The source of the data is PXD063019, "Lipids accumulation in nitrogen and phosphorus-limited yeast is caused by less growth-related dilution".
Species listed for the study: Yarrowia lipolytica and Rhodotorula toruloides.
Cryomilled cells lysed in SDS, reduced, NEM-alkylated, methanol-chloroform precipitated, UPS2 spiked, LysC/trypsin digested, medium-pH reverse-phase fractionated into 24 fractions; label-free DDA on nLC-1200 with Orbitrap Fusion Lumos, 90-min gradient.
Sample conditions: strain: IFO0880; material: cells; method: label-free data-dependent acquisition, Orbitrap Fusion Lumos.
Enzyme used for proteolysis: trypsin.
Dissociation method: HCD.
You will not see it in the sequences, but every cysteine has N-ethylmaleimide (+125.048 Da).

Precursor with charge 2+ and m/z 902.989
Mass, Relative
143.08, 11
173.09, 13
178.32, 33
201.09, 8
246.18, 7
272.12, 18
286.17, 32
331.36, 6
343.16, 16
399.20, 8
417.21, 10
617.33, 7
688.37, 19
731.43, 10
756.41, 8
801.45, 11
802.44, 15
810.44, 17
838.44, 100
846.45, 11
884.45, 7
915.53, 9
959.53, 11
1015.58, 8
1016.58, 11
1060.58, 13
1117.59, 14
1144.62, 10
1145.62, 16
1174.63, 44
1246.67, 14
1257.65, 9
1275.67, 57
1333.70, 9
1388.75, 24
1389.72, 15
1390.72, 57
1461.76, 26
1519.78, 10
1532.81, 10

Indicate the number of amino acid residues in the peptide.
It contains 18 residues.

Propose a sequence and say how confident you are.
TALMLTGGTLDGSVIEVK 0.99

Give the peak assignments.
b2	173.09
y2	246.18
b3	286.17
b4-H2O	399.20
b4	417.21
b7	688.37
y7	731.43
y8	846.45
y10	1060.58
y11	1117.59
y12	1174.63
y13-H2O	1257.65
y13	1275.67
y14	1388.75
y15	1519.78

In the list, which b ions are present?
b2, b3, b4 and b7.

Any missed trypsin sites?
None.